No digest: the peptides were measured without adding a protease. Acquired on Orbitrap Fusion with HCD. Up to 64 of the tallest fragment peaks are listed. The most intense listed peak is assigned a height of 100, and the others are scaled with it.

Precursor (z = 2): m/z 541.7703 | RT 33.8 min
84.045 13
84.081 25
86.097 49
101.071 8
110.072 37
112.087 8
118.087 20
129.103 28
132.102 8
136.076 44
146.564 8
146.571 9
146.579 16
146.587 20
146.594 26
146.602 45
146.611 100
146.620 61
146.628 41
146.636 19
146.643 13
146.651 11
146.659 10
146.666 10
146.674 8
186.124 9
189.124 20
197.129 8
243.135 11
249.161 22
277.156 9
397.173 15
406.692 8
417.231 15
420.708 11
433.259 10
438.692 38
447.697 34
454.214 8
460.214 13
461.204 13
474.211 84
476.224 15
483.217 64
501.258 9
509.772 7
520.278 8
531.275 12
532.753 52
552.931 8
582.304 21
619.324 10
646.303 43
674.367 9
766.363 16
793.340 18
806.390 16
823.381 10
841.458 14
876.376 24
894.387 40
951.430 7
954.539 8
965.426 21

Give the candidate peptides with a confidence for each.
#1 YIREGM[Oxidation]GQL (confident)

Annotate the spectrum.
y1: 132.102
y7: 806.390
b2: 277.156
b3: 433.259
b5: 619.324
b6: 766.363
b7: 823.381
b8^2: 476.224
y2-NH3: 243.135
a2: 249.161
parent-CH4SO^2: 509.772
imm. E-H2O: 84.045
imm. L/I: 86.097
imm. Q: 101.071
imm. R-NH3: 112.087
imm. Y: 136.076

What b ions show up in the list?
b2, b3, b5, b6, b7 and b8.

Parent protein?
Pygopus homolog 2 (PYGO2, Q9BRQ0), residues 392 to 400.

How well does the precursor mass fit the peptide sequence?
With a calculated m/z of 541.7686, the error comes to +3.2 ppm.

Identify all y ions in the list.
y1 and y7.